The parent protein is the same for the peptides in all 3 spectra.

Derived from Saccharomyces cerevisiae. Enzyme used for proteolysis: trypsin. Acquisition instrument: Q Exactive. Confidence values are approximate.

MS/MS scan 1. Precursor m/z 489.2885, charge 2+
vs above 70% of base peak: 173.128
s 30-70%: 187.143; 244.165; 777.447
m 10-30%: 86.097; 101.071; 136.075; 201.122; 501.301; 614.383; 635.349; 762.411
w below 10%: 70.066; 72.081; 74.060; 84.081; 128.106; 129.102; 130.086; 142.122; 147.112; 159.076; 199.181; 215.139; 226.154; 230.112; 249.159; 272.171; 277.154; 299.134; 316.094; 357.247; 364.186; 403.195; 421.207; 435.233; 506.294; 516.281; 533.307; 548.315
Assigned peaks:
ion	m/z
y_1 +K	147.11
y_2 +P	244.17
y_3 +L	357.25
y_5 +GS	501.30
y_6 +L	614.38
y_7 +Y	777.45
b_2 +TV	201.12
b_3 +Y	364.19
y_1-H2O	129.10
y_1-NH3	130.09
y_2-H2O	226.15
b_5-H2O	516.28
a_1	74.06
a_2	173.13
internal YL-CO	249.16
internal YL	277.15
internal YLGS	421.21
immonium P	70.07
immonium V	72.08
immonium K-NH3	84.08
immonium L/I	86.10
immonium Y	136.08
Proposed sequence: TVYLGSLPK
Est. probability: 99%
Alternative assignments: -

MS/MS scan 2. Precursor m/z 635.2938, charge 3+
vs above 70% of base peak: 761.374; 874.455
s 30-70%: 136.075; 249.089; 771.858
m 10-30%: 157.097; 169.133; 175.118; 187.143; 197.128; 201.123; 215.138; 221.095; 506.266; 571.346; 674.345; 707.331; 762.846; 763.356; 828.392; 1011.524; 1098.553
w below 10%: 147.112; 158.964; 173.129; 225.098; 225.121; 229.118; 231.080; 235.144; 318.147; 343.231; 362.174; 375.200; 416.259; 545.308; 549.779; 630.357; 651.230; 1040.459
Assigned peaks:
ion	m/z
y_1 +R	175.12
y_3 +QL	416.26
y_4 +E	545.31
y_5 +E	674.35
y_6 +S	761.37
y_7 +L	874.46
y_8 +H	1011.52
y_8(2+)	506.27
y_9 +S	1098.55
y_9(2+)	549.78
y_12(2+) +GEE	707.33
y_13(2+) +E	771.86
y_14(2+) +I	828.39
b_2 +M[Oxidation]T	249.09
b_3 +I	362.17
y_13-H2O(2+)	762.85
b_2-H2O	231.08
a_2	221.10
internal LS-CO	173.13
internal TI-CO	187.14
internal TI-H2O	197.13
internal LS	201.12
internal TI	215.14
internal SH	225.10
Proposed sequence: M[Oxidation]TIEGEESHLSEEQLR
Est. probability: 99%
Alternative assignments: -

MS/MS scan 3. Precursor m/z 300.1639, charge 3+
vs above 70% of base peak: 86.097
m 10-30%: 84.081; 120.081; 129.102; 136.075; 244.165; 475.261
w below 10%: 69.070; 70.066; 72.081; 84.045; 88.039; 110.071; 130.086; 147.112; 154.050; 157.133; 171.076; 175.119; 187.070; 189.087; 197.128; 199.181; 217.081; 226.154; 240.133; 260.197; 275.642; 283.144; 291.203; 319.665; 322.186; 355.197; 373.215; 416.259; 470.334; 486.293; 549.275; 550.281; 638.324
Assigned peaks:
ion	m/z
y_1 +R	175.12
y_4 +GKD	475.26
y_5 +Y	638.32
y_5(2+)	319.67
immonium K-NH3	84.08
immonium L/I	86.10
immonium D	88.04
immonium F	120.08
immonium Y	136.08
Proposed sequence: IFYGKDR
Est. probability: 90%
Alternative assignments: -

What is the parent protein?
RNA-binding protein MRN1 (MRN1, Q08925).

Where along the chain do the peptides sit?
MTIEGEESHLSEEQLR (299-314), IFYGKDR (364-370), TVYLGSLPK (432-440).

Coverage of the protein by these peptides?
The peptides include 32 of the 612 residues of the protein (5%).